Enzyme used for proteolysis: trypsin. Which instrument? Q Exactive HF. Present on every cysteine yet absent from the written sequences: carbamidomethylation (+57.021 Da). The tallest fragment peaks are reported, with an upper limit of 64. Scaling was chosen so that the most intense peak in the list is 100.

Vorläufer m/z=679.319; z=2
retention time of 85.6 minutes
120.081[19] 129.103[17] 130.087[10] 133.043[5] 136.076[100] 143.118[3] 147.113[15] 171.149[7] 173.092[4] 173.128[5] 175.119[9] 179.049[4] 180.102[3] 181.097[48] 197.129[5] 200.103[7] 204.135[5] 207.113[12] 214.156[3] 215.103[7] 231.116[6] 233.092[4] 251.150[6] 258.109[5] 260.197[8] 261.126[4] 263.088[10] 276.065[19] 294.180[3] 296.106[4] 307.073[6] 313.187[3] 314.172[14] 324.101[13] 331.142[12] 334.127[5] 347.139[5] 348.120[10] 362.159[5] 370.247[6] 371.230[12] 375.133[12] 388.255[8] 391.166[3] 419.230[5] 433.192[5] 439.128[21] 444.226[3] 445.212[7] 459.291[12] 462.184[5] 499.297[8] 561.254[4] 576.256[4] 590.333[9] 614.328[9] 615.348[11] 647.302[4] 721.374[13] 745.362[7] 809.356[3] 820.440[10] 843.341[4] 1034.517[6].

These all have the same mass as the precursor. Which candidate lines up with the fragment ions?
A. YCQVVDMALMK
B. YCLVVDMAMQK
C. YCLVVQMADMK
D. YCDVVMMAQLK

Selected: D, YCDVVMMAQLK.

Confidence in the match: confident
Assignments:
136.08 immonium Y
439.13 b3
129.10 y1-H2O
147.11 y1
314.17 internal DVV
324.10 b2
721.37 y6
375.13 internal CDV
371.23 y3-NH3
459.29 y4
331.14 internal MAQ
820.44 y7
130.09 y1-NH3
590.33 y5
388.26 y3
260.20 y2
445.21 internal DVVM
370.25 y3-H2O
433.19 internal VMMA
334.13 internal MMA
362.16 internal VMM
133.04 immonium C(cam)
462.18 internal MMAQ
296.11 a2
313.19 internal AQL
444.23 internal MAQL